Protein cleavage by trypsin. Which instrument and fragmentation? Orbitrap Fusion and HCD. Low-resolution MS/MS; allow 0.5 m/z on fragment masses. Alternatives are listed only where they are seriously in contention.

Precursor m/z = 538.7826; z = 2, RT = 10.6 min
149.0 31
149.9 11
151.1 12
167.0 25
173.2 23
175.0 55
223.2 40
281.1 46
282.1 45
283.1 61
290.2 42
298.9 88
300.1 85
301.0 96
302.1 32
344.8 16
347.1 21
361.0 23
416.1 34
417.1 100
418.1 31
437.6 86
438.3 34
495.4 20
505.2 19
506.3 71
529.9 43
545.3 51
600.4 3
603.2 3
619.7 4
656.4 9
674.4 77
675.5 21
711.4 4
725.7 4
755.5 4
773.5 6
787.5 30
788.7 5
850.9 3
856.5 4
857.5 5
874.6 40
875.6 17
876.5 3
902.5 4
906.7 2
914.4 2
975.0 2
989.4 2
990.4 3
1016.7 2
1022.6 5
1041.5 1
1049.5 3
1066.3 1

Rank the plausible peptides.
SDSLEKIER
Certainty: very strong

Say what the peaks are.
175.0: y1 or a2 | 290.2: b3 | 417.1: y3 | 418.1: y3 M+1 | 437.6: y7²⁺ | 495.4: y8²⁺ | 529.9: precursor-H2O²⁺ | 545.3: y4 | 656.4: y5-H2O | 674.4: y5 | 675.5: y5 M+1 | 755.5: b7-H2O | 773.5: b7 | 787.5: y6 | 856.5: y7-H2O | 857.5: y7-NH3 | 874.6: y7 | 875.6: y7 M+1 | 902.5: b8

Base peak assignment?
It is y3 at m/z 417.1: the last 3 residues (IER), charge 1+.

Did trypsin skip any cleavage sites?
Missed cleavage count: 1; located after K6.

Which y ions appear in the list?
y3, y4, y5, y6, y7 and y8.

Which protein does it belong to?
SH3 and PX domain-containing protein 2A (SH3PXD2A, Q5TCZ1), residues 923 to 931.